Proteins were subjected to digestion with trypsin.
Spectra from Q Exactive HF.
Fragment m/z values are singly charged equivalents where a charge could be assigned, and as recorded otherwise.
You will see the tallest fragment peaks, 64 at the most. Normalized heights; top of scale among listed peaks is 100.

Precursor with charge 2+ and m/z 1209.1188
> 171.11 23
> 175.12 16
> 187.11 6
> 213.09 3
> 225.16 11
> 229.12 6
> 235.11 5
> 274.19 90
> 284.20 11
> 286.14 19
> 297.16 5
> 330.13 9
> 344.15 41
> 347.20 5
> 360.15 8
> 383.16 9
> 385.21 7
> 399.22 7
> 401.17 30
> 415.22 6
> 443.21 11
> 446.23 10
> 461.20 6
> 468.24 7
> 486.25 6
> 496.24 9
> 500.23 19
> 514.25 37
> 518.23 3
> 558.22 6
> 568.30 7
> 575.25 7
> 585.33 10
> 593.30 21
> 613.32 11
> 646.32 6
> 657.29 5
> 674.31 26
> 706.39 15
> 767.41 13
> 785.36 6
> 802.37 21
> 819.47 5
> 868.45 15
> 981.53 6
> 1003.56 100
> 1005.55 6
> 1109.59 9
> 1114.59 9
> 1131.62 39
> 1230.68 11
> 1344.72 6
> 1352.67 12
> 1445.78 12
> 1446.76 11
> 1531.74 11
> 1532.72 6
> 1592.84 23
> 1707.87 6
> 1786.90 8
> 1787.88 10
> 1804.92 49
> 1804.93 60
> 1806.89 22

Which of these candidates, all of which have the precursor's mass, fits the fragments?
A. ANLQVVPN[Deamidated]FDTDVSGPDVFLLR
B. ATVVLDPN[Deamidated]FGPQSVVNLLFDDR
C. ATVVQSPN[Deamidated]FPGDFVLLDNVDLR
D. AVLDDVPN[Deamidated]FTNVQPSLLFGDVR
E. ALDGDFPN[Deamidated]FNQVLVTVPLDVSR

Answer: D (AVLDDVPN[Deamidated]FTNVQPSLLFGDVR).

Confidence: confident, 99%
Fragment assignments:
y(1)	175.12
y(2)	274.19
y(5)	593.30
y(6)	706.39
y(7)	819.47
y(9)	1003.56
y(10)	1131.62
y(11)	1230.68
y(12)	1344.72
y(13)	1445.78
y(14)	1592.84
y(15)	1707.87
y(16)	1804.92
b(2)	171.11
b(3)	284.20
b(4)	399.22
b(5)	514.25
b(6)	613.32
y(10)-NH3	1114.59
y(16)-H2O	1786.90
y(16)-NH3	1787.88
b(5)-H2O	496.24
a(5)	486.25
a(6)	585.33
int PN[Deamidated]	213.09
int LD	229.12
int DDV	330.13
int LDD	344.15
int PN[Deamidated]F	360.15
int VLDD	443.21
int PN[Deamidated]FT	461.20
int PN[Deamidated]FTN	575.25
int PN[Deamidated]FTNV	674.31